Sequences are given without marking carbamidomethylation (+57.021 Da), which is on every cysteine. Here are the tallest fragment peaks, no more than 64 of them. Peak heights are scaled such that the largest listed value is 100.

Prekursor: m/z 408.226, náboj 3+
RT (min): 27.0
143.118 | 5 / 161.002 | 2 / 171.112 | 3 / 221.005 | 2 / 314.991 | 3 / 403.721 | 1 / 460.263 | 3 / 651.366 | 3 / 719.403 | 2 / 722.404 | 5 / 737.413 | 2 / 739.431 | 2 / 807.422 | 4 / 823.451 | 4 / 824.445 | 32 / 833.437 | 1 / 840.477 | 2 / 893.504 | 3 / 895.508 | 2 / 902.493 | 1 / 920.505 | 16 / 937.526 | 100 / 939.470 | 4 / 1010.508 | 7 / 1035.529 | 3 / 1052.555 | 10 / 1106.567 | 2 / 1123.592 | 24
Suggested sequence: VADPTAHRRSL (almost certain)
Modifications: none; Matched intensity: 74%; Backbone bonds with an ion: 5 of 10; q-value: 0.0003; Protein match: KN motif and ankyrin repeat domain-containing protein 2 (KANK2, Q63ZY3); Protein positions: 489-499; Observed mass: 1221.656 Da; Order not shown by the fragments: A6-L11
Fragment matches:
739.431  y6
840.477  y7
937.526  y8
1052.555  y9
1123.592  y10
171.112  b2
651.366  y5-NH3
722.404  y6-NH3
823.451  y7-NH3
920.505  y8-NH3
460.263  y8-H2O(2+)
1035.529  y9-NH3
1106.567  y10-NH3
143.118  a2
719.403  internal PTAHRR

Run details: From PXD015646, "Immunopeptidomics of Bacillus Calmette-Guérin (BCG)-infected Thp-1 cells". Experimental condition: organism: Homo sapiens infected with Mycobacterium bovis BCG; strain: THP-1; material: macrophage-like cells (PMA-differentiated); treatment: infection with BCG-GFP; extract: HLA class I-bound peptides (W6/32 immunoprecipitation); fraction: pooled odd HPLC fractions. Keep in mind that nobody digested this sample with a protease before measuring it. Data were collected on Orbitrap Fusion Lumos.